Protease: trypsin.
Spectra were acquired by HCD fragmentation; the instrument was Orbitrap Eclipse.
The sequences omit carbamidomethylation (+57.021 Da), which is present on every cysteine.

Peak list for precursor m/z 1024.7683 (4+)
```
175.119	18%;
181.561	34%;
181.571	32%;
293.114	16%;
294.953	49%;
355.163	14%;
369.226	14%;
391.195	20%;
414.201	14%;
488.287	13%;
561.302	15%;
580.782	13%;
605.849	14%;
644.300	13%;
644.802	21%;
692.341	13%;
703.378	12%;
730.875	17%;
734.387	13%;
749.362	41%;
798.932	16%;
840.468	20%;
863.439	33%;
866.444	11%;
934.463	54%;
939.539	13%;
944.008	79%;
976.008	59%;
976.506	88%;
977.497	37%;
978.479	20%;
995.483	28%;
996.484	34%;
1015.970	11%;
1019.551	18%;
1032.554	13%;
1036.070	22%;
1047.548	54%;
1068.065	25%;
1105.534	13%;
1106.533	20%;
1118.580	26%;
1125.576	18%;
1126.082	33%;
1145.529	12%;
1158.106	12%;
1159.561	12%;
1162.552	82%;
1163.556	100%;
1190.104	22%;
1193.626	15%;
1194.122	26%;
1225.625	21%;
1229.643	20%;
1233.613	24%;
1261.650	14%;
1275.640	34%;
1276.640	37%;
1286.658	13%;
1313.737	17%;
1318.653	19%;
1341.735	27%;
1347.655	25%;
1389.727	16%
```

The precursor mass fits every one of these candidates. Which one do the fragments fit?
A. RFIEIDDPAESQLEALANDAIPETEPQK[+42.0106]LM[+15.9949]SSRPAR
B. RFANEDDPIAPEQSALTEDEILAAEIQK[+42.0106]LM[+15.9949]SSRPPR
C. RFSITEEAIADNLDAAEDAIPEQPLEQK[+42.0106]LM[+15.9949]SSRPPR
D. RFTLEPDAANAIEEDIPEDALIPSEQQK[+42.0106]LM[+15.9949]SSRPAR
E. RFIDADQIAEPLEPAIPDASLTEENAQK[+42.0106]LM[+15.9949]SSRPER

Option C: RFSITEEAIADNLDAAEDAIPEQPLEQK[+42.0106]LM[+15.9949]SSRPPR.

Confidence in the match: 99%
Assigned peaks: y1 175.119 | int(PEQ) 355.163 | y3 369.226 | int(IADN) 414.201 | b13^2+ 730.875 | b6 734.387 | y13^2+ 798.932 | b8 934.463 | y16-CH4SO^2+ 944.008 | y16^2+ 976.008 | y16^2+ iso1 976.506 | a9 1019.551 | y17^2+ 1032.554 | y18-CH4SO^2+ 1036.070 | b9 1047.548 | y18^2+ 1068.065 | b10 1118.580 | y19^2+ 1125.576 | y19^2+ iso1 1126.082 | y20-CH4SO^2+ 1158.106 | y20^2+ 1190.104 | y21-CH4SO^2+ 1193.626 | y21-CH4SO^2+ iso1 1194.122 | y21^2+ 1225.625 | b11 1233.613 | b34^3+ 1275.640 | y23-CH4SO^2+ 1286.658 | y23^2+ 1318.653 | b12 1347.655